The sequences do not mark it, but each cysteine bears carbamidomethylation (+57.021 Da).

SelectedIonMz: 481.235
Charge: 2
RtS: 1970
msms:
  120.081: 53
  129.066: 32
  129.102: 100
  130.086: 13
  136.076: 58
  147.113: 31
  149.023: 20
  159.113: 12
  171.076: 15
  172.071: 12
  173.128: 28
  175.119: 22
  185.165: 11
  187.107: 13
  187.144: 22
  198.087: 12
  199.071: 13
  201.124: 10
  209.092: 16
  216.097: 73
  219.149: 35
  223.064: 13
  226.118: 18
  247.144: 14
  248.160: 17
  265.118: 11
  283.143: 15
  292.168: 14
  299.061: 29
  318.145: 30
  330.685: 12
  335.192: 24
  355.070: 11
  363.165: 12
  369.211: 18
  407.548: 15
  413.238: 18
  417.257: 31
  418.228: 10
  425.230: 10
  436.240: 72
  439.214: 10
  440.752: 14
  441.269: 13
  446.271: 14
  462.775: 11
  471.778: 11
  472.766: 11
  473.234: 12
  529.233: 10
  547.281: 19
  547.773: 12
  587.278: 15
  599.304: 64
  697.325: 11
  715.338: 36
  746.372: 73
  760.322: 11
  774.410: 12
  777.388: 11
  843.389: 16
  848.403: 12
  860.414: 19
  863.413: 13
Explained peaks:
129.102	y(1)-H2O
216.097	b(2)
746.372	y(6)
436.240	y(4)
599.304	y(5)
136.076	immonium Y
120.081	immonium F
147.113	y(1)
335.192	y(3)
860.414	y(7)
248.160	y(2)
843.389	y(7)-NH3
130.086	y(1)-NH3
199.071	b(2)-NH3
363.165	b(3)
198.087	b(2)-H2O
418.228	y(4)-H2O
Putative IDs:
* TNFYTSTK - 0.99
Mods: none
Elemental formula: C43H64N10O15
Species: Candida albicans
Neutral mass: 960.455 Da
Order not shown by the fragments: none

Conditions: Sampled organism(s): Candida albicans. Experimental condition: strain: SC5314; material: biofilm-derived extracellular vesicles; medium: RPMI 1640 with HEPES; time: 48 h biofilm growth. The digesting enzyme was trypsin. The data come from Q Exactive HF.